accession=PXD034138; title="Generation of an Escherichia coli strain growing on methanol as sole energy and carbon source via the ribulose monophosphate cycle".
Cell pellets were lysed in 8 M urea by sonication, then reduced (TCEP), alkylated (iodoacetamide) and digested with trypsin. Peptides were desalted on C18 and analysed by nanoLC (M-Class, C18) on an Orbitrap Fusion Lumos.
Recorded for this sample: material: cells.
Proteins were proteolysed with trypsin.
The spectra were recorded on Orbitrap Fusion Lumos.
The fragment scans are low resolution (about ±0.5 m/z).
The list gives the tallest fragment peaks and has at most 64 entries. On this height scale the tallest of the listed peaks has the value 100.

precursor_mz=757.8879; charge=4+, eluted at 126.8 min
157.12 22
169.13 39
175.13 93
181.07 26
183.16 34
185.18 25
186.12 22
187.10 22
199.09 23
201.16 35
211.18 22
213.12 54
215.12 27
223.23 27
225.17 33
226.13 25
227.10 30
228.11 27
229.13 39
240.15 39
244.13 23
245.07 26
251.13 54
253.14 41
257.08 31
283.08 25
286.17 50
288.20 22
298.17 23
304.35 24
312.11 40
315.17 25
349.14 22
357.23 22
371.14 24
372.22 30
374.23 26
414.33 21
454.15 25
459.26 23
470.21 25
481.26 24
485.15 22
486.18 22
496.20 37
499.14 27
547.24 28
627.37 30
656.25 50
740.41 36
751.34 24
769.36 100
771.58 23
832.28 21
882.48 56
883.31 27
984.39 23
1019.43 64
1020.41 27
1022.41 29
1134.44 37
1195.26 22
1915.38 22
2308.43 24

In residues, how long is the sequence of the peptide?
Number of residues: 25.

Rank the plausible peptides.
IKEEDFIDRLLVANTHDHILC(cam)FSSR
Confidence: almost certain

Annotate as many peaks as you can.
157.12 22 y1-H2O
169.13 39 n/a
175.13 93 y1
181.07 26 n/a
183.16 34 n/a
185.18 25 n/a
186.12 22 n/a
187.10 22 n/a
199.09 23 n/a
201.16 35 n/a
211.18 22 n/a
213.12 54 n/a
215.12 27 n/a
223.23 27 n/a
225.17 33 b2-NH3
226.13 25 n/a
227.10 30 n/a
228.11 27 n/a
229.13 39 n/a
240.15 39 n/a
244.13 23 y2-H2O
245.07 26 y2-NH3
251.13 54 b4++
253.14 41 n/a
257.08 31 n/a
283.08 25 n/a
286.17 50 n/a
288.20 22 n/a
298.17 23 n/a
304.35 24 n/a
312.11 40 n/a
315.17 25 n/a
349.14 22 y3
357.23 22 n/a
371.14 24 b3
372.22 30 n/a
374.23 26 n/a
414.33 21 n/a
454.15 25 n/a
459.26 23 n/a
470.21 25 n/a
481.26 24 n/a
485.15 22 n/a
486.18 22 n/a
496.20 37 y4
499.14 27 n/a
547.24 28 n/a
627.37 30 n/a
656.25 50 y5
740.41 36 n/a
751.34 24 y6-H2O
769.36 100 y6
771.58 23 n/a
832.28 21 n/a
882.48 56 y7
883.31 27 y7 iso1
984.39 23 n/a
1019.43 64 y8
1020.41 27 y8 iso1
1022.41 29 n/a
1134.44 37 y9
1195.26 22 n/a
1915.38 22 n/a
2308.43 24 n/a

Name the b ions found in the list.
b3 and b4.

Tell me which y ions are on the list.
y1, y3, y4, y5, y6, y7, y8 and y9.

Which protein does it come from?
DNA gyrase subunit A (gyrA, P0AES4), residues 572 to 596.